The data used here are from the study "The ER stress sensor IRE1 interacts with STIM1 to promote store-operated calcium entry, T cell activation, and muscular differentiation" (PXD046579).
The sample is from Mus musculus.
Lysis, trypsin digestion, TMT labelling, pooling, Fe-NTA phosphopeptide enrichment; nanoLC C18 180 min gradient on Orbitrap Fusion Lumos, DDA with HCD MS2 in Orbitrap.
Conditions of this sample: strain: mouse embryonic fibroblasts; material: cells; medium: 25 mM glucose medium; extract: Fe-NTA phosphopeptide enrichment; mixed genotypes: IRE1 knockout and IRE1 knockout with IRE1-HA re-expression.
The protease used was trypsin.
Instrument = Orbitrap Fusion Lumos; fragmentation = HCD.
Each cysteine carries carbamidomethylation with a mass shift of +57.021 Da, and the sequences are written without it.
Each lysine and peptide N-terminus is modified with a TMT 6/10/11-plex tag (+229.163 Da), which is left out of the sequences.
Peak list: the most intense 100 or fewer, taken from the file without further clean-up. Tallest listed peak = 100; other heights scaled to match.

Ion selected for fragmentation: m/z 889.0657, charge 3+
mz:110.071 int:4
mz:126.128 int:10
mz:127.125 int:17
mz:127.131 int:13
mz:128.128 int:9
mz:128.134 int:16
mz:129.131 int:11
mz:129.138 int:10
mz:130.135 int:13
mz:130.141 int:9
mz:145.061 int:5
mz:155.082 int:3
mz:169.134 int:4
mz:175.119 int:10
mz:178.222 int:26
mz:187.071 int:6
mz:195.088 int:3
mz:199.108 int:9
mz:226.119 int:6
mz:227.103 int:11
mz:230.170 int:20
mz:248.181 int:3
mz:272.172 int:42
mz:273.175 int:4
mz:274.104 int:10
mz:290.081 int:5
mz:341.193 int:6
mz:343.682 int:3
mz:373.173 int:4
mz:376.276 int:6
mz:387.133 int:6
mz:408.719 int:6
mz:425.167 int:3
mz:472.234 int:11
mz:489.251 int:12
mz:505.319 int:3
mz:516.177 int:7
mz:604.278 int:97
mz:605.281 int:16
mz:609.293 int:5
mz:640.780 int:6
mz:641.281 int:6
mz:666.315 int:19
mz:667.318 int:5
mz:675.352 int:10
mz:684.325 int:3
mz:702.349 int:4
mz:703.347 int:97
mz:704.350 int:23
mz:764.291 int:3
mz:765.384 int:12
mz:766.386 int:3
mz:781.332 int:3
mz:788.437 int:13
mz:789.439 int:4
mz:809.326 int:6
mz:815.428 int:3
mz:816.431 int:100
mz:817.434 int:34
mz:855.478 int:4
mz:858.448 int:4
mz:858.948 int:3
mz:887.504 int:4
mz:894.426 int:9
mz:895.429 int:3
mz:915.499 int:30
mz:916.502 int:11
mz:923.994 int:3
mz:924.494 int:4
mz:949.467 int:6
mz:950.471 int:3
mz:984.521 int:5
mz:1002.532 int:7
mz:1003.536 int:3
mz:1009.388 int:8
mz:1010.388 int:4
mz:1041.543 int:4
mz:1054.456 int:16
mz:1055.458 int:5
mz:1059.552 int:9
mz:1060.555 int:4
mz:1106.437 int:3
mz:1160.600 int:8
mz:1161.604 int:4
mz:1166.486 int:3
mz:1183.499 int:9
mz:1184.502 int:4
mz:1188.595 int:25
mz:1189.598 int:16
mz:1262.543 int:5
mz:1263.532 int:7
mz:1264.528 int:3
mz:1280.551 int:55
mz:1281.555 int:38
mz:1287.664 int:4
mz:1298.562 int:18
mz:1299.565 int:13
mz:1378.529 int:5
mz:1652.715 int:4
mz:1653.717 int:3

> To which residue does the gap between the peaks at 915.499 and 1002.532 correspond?
Spacing 87.033 -> serine (S), residue mass 87.032.

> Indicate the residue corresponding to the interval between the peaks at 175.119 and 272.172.
Gap 97.053: proline (P), residue mass 97.053.

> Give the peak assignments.
816.431 -> b6 | 604.278 -> b4 | 703.347 -> b5 | 1280.551 -> y11-98 | 272.172 -> y2 | 1281.555 -> y11-98 isotope | 817.434 -> b6 isotope | 915.499 -> b7 | 1188.595 -> b10 | 704.350 -> b5 isotope | 230.170 -> tag ion | 666.315 -> y6-98 | 127.125 -> reporter ion | 128.134 -> reporter ion | 605.281 -> b4 isotope | 1054.456 -> y9-98 | 1189.598 -> b10 isotope | 788.437 -> a6 | 130.135 -> reporter ion | 127.131 -> reporter ion | 489.251 -> b3 | 765.384 -> y7-98 | 916.502 -> b7 isotope | 472.234 -> y4-98 | 129.131 -> reporter ion | 227.103 -> int. PE | 129.138 -> reporter ion | 675.352 -> a5 | 126.128 -> reporter ion | 175.119 -> y1 | 274.104 -> int. SGE | 1183.499 -> y10-98 | 199.108 -> int. PE-28 | 128.128 -> reporter ion | 1059.552 -> b9 | 130.141 -> reporter ion | 894.426 -> y8-98 | 1160.600 -> a10 | 1002.532 -> b8 | 516.177 -> int. PECE | 640.780 -> y11-98^2+ | 387.133 -> int. PEC | 641.281 -> y11-98^2+ isotope | 341.193 -> y3-98 | 187.071 -> int. GE | 145.061 -> int. SG | 609.293 -> y5-98 | 984.521 -> b8-18 | 667.318 -> y6-98 isotope | 1055.458 -> y9-98 isotope | 290.081 -> int. EC | 1378.529 -> y11 | 1287.664 -> b11 | 789.439 -> a6 isotope | 1161.604 -> a10 isotope | 1184.502 -> y10-98 isotope | 887.504 -> a7 | 373.173 -> int. VSGE | 1652.715 -> y15-98 | 110.071 -> immonium H | 273.175 -> y2 isotope | 1060.555 -> b9 isotope | 1041.543 -> b9-18 | 766.386 -> y7-98 isotope | 1653.717 -> y15-98 isotope | 895.429 -> y8-98 isotope | 1003.536 -> b8 isotope | 764.291 -> y6 | 195.088 -> int. GH

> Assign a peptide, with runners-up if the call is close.
GSDDVLVSGEVPECEVGHMS[Phospho]PR
Match probability: 99%
Close rivals: -

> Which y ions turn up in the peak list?
y1, y2, y6 and y11.

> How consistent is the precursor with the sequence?
That is an error of -0.4 ppm, since the calculated m/z is 889.0661.

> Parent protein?
Biorientation of chromosomes in cell division protein 1-like 1 (Bod1l, E9Q6J5), residues 1982 to 2003.

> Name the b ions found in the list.
b3, b4, b5, b6, b7, b8, b9, b10 and b11.